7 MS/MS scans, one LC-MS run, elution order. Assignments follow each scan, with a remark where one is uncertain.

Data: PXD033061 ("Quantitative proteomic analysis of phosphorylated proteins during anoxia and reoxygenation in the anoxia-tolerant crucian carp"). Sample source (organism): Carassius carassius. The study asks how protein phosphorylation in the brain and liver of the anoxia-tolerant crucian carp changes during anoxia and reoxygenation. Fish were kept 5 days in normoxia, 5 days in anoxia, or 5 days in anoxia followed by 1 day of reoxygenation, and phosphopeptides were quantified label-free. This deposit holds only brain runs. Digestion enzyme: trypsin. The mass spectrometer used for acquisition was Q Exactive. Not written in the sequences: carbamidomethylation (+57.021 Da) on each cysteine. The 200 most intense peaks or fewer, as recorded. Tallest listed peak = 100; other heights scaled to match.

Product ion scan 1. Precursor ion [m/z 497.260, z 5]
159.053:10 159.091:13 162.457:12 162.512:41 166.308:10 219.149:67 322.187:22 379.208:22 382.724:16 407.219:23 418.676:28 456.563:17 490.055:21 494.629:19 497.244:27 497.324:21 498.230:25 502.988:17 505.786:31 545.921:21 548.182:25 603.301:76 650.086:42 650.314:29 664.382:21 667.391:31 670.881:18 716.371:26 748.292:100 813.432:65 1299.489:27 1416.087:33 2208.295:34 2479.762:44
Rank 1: NRLPSVHPHHSMLYPLSHGFR
Probability: 90%
Modified residues: none
Calculated mass: 2481.2600 Da
Labelled peaks: 322.187 y2+; 379.208 y3+; 603.301 y5+; 716.371 y6+; 813.432 y7+; 407.219 y7++; 667.391 b6+

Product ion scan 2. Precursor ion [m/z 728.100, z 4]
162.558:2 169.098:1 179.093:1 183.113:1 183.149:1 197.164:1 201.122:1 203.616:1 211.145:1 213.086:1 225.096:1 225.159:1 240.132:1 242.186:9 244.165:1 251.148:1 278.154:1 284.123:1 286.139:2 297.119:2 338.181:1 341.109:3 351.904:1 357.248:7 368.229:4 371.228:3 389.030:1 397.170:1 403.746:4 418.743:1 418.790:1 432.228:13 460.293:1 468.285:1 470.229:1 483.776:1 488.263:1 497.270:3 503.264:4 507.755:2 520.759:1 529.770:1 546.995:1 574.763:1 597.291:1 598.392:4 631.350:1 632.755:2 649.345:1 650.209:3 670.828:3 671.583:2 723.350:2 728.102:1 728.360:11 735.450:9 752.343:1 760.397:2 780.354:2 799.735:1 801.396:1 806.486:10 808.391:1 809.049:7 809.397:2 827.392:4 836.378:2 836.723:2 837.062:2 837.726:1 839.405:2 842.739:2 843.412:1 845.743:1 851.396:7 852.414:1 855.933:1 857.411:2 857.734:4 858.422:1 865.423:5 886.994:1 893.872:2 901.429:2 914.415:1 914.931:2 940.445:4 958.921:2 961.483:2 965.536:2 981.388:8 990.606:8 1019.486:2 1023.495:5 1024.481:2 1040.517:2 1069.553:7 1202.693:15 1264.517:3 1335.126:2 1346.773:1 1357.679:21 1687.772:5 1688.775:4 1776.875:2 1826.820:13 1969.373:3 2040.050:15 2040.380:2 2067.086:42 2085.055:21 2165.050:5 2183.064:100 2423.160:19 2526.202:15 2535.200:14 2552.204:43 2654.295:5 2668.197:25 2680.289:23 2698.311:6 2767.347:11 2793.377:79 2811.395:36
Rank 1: LKEGLDISHIQDEFQTS(ph)QEKAPGMK
Probability: 50%
Competing matches: LKEGLDISHIQDEFQT(ph)SQEKAPGMK, probability 40%
Protein: Solute carrier family 12 member 2-like isoform X2 (LOC113082901, A0A6P6NNC7)
Labelled peaks, taking the likeliest candidate: 278.154 y2+; 432.228 y4+; 503.264 y5+; 631.350 y6+; 760.397 y7+; 958.921 y16++; 2668.197 y23+; 242.186 b2+; 371.228 b3+; 497.270 b9++; 529.770 y10-H3PO4++; 893.872 y15-NH3++; 2698.311 y24-H3PO4+; 225.159 b2-NH3+; 488.263 b9-H2O++; 728.102 precursor++++

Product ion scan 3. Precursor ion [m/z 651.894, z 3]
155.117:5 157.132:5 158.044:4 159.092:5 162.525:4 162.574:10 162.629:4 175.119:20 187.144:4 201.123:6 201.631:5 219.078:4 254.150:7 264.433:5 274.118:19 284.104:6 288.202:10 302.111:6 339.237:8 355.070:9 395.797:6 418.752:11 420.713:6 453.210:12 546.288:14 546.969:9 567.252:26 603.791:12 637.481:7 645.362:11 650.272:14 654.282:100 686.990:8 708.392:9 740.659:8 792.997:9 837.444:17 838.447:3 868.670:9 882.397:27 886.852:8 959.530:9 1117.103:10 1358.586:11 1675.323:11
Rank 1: DWEDDS(ph)DEDLSNYDR
Probability: 90%
Modified residues: phosphorylation on S6
Calculated mass: 1952.6585 Da
Protein: Prostaglandin E synthase 3 (LOC113070279, A0A6P6MSD0)
Labelled peaks: 175.119 y1+; 453.210 y3+; 567.252 y4+; 654.282 y5+; 882.397 y7+; 302.111 b2+; 284.104 b2-H2O+; 274.118 a2+; 201.123 LS internal; 159.092 imm(W)

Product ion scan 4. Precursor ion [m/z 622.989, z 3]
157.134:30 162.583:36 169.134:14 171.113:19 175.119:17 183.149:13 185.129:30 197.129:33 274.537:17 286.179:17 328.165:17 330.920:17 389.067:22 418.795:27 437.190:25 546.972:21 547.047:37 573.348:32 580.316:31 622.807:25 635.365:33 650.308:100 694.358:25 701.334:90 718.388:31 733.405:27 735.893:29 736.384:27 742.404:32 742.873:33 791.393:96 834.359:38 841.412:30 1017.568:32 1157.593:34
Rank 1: IATPPVMPLLSS(ph)PAQHK
Probability: 75%
Competing matches: IATPPVMPLLS(ph)SPAQHK, probability 15%
Protein: Epidermal growth factor receptor substrate 15 isoform X1 (eps15, A0A6P6PY89)
Labelled peaks, taking the likeliest candidate: 580.316 y5+; 834.359 y7+; 1157.593 y10+; 694.358 y12++; 742.873 y13++; 791.393 y14++; 185.129 b2+; 286.179 b3+; 736.384 y7-H3PO4+; 742.404 y14-H3PO4++; 157.134 a2+; 635.365 PPVMPL internal

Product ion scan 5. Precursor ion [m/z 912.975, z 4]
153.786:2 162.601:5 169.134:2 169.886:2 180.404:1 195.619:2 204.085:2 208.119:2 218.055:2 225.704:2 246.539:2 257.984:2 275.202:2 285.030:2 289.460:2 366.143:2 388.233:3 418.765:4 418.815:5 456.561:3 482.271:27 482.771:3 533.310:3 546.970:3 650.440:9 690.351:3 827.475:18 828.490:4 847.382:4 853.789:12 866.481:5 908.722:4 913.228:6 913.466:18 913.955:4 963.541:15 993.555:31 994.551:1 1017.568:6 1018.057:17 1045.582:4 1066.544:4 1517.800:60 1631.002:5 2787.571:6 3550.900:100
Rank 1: RYPLTPVPS(ph)PPSTPHPTLIPPLSCPPHVGSLTR
Probability: 45%
Competing matches: RYPLTPVPSPPST(ph)PHPTLIPPLSCPPHVGSLTR, probability 5%; other, probability 50%
Labelled peaks, taking the likeliest candidate: 533.310 y5+; 866.481 y8+; 963.541 y9+; 482.271 y9++; 1517.800 y14+; 827.475 b7+; 1066.544 b19++; 993.555 b9-H3PO4+; 1017.568 b19-H3PO4++; 908.722 precursor-NH3++++; 482.771 y9++ iso1; 994.551 b9-H3PO4+ iso1

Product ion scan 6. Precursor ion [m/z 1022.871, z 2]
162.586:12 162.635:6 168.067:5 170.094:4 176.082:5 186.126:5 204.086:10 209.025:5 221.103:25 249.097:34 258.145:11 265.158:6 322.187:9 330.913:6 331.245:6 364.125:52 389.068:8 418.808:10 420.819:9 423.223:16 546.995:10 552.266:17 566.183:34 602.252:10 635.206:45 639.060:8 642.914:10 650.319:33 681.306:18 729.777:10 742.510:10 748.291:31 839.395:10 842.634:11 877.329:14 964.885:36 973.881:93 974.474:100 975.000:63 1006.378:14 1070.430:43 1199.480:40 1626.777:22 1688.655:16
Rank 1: (pyro)-QHDSDS(ph)LEEEMEEFEK
Probability: 95%
Modified residues: cyclisation to pyroglutamate on the N-terminus and phosphorylation on S6
Calculated mass: 2043.7293 Da
Protein: Pre-B-cell leukemia transcription factor-interacting protein 1-like isoform X1 (LOC113062202, A0A6P6LT18)
Labelled peaks: 423.223 y3+; 552.266 y4+; 681.306 y5+; 1070.430 y8+; 1199.480 y9+; 249.097 b2+; 364.125 b3+; 566.183 b5+; 258.145 y2-H2O+; 635.206 b6-H3PO4+; 748.291 b7-H3PO4+; 877.329 b8-H3PO4+; 1006.378 b9-H3PO4+; 221.103 a2+; 973.881 precursor-H3PO4++

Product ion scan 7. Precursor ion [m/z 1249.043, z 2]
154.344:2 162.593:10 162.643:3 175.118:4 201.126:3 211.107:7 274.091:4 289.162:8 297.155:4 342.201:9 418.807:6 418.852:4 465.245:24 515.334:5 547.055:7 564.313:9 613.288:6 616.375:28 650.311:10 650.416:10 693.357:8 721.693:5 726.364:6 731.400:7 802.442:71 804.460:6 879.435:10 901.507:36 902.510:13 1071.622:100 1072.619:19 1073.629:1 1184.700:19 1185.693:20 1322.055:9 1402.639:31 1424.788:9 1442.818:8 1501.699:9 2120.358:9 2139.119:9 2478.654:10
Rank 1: (ac)-SVLSDS(ph)LGDVSSDSFWEVGNFK
Probability: 60%
Competing matches: (ac)-SVLS(ph)DSLGDVSSDSFWEVGNFK, probability 25%; other, probability 15%
Protein: Protein kinase C and casein kinase substrate in neurons protein 2-like isoform X1 (LOC113048332, A0A6P6K0Z3)
Labelled peaks, taking the likeliest candidate: 465.245 y4+; 564.313 y5+; 693.357 y6+; 879.435 y7+; 1402.639 y12+; 1501.699 y13+; 342.201 b3+; 211.107 b2-H2O+; 613.288 b6-H3PO4+; 726.364 b7-H3PO4+; 201.126 a2+